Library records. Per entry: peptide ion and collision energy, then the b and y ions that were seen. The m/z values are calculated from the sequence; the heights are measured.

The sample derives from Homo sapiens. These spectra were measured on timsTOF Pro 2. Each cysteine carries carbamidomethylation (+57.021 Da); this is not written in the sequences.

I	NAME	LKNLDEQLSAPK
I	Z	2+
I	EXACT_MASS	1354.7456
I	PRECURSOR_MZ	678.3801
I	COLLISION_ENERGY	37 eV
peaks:
244.166|100 [y2] / 315.203|10 [y3] / 356.229|43 [b3] / 402.235|10 [y4] / 515.319|40 [y5] / 772.420|27 [y7] / 841.441|11 [b7] / 887.447|28 [y8] / 1000.531|24 [y9] / 1114.574|35 [y10]
//

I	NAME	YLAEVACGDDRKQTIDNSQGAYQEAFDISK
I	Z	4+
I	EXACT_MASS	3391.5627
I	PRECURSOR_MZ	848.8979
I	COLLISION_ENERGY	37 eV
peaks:
277.155|54 [b2] / 347.229|12 [y3] / 348.192|100 [b3] / 462.256|11 [y4] / 550.767|41 [y9²⁺] / 576.303|37 [b5] / 609.324|63 [y5] / 647.340|41 [b6] / 680.361|72 [y6] / 809.404|73 [y7] /
937.463|43 [y8] / 1083.000|43 [b19²⁺] / 1100.526|22 [y9] / 1111.511|94 [b20²⁺] / 1147.029|11 [b21²⁺] / 1171.563|52 [y10] / 1228.561|56 [b22²⁺] / 1228.584|11 [y11] / 1292.590|22 [b23²⁺]
//

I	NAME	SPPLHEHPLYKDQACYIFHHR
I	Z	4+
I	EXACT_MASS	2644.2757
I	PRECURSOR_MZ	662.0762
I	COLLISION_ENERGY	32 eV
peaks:
312.178|30 [y2] / 449.237|43 [y3] / 552.264|55 [y8²⁺] / 586.298|65 [b10²⁺] / 596.305|100 [y4] / 616.293|34 [y9²⁺] / 650.346|12 [b11²⁺] / 661.330|59 [b6] / 673.807|88 [y10²⁺] / 709.389|48 [y5] /
798.389|77 [b7] / 819.386|80 [y12²⁺] / 872.453|70 [y6] / 924.454|69 [y14²⁺] / 968.954|56 [b16²⁺] / 992.984|27 [y15²⁺] / 1032.483|63 [y7] / 1057.505|84 [y16²⁺] / 1103.520|62 [y8] / 1126.034|16 [y17²⁺] /
1171.589|29 [b10]
//

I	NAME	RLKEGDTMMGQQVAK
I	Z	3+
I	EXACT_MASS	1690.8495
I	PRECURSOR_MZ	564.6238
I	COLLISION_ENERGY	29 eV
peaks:
292.679|29 [b5²⁺] / 317.218|14 [y3] / 350.193|48 [b6²⁺] / 400.717|12 [b7²⁺] / 445.277|6 [y4] / 466.237|33 [b8²⁺] / 527.330|11 [b4] / 531.757|36 [b9²⁺] / 560.268|35 [b10²⁺] / 573.336|33 [y5] /
584.352|31 [b5] / 624.297|24 [b11²⁺] / 630.357|100 [y6] / 688.326|28 [b12²⁺] / 699.378|51 [b6] / 737.861|14 [b13²⁺] / 761.397|41 [y7] / 800.426|13 [b7] / 892.438|16 [y8] / 931.467|20 [b8] /
993.486|6 [y9] / 1062.507|12 [b9] / 1247.587|13 [b11]
//

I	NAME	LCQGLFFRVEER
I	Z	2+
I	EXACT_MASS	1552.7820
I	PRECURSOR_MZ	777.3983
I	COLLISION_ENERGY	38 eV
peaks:
304.162|83 [y2] / 402.181|75 [b3] / 433.204|36 [y3] / 532.273|67 [y4] / 572.286|100 [b5] / 688.374|28 [y5] / 719.354|75 [b6] / 866.423|64 [b7] / 1152.616|64 [y9] / 1250.635|36 [b10] /
1379.678|72 [b11]
//

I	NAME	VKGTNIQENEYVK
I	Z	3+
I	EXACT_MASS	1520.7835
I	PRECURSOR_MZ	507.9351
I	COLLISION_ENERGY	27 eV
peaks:
409.245|32 [y3] / 500.283|100 [b5] / 538.287|35 [y4] / 613.367|55 [b6] / 652.330|64 [y5] / 781.373|30 [y6] / 909.431|16 [y7]
//